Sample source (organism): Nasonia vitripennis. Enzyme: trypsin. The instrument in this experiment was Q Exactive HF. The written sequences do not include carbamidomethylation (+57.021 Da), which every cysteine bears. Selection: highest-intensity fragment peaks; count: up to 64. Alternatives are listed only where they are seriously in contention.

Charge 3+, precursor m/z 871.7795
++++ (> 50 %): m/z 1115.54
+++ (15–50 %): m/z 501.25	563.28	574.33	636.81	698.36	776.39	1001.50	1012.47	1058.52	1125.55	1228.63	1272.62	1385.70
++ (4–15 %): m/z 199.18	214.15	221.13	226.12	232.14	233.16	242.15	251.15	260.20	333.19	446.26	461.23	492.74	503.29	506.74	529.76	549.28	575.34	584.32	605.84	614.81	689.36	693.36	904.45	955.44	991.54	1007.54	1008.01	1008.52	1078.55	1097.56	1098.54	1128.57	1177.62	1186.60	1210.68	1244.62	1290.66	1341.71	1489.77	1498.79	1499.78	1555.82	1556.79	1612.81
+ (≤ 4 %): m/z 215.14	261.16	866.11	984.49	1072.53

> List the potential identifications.
TVFHVNPCGLFIIGGPQSDAGLTGR (confident)

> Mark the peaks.
1115.54 is y12+, 1125.55 is b10+, 1272.62 is b11+, 1058.52 is y11+, 1001.50 is y10+, 1228.63 is y13+, 776.39 is y8+, 574.33 is y6+, 501.25 is y10++, 1012.47 is b9+, 1385.70 is b12+, 698.36 is b6+, 563.28 is b10++, 636.81 is b11++, 226.12 is int PQ, 689.36 is y7+, 503.29 is y5+, 1341.71 is y14+, 333.19 is y3+, 584.32 is b5+, 904.45 is y9+, 1498.79 is b13+, 1097.56 is a10+, 506.74 is b9++, 614.81 is y13++, 232.14 is y2+, 1555.82 is b14+, 693.36 is b12++, 529.76 is y11++, 233.16 is int LF-CO, 242.15 is int AGL, 955.44 is b8+, 492.74 is y10-NH3++, 1244.62 is a11+, 215.14 is int LT, 866.11 is parent-NH3+++, 261.16 is int LF

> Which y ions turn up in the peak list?
y2, y3, y5, y6, y7, y8, y9, y10, y11, y12, y13 and y14.

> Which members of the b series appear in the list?
b5, b6, b8, b9, b10, b11, b12, b13 and b14.

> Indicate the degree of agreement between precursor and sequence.
The calculated m/z comes out at 871.7796, for an error of -0.1 ppm.

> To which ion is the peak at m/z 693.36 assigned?
m/z 693.36 represents b12++, namely the first 12 residues (TVFHVNPCGLFI), charge 2+.